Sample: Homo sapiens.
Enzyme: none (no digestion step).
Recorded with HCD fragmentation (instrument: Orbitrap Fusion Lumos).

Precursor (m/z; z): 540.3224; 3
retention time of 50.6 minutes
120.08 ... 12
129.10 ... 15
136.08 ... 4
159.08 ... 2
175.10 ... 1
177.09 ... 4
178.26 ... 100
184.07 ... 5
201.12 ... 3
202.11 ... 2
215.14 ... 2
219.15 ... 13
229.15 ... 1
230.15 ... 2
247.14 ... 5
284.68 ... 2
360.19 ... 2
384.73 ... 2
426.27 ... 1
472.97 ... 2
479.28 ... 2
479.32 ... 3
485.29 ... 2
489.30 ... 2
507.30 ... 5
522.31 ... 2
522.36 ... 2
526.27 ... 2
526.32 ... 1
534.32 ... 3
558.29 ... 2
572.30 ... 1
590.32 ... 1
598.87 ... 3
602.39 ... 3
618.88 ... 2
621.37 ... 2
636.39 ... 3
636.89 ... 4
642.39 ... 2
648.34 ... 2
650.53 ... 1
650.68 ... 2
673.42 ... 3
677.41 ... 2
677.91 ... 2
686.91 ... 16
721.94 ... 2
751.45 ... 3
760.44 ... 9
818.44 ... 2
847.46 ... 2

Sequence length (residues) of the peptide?
Residues: 15.

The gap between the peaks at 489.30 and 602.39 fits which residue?
Peak-to-peak difference 113.09; matches leucine or isoleucine (L/I), residue mass 113.08.

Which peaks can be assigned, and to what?
686.91 [y13^2] | 219.15 [a2] | 120.08 [imm F] | 760.44 [y14^2] | 247.14 [b2] | 507.30 [y14^3] | 177.09 [y2] | 636.89 [y12^2 M+1] | 673.42 [y7] | 534.32 [parent-18^3] | 636.39 [y12^2] | 602.39 [y6] | 751.45 [y14-18^2] | 677.91 [b12-17^2] | 818.44 [b7] | 621.37 [b11-17^2] | 721.94 [b13^2] | 159.08 [y2-18] | 489.30 [y5]

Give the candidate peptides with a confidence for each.
VFTKNLDKALKLASA (almost certain, 99%)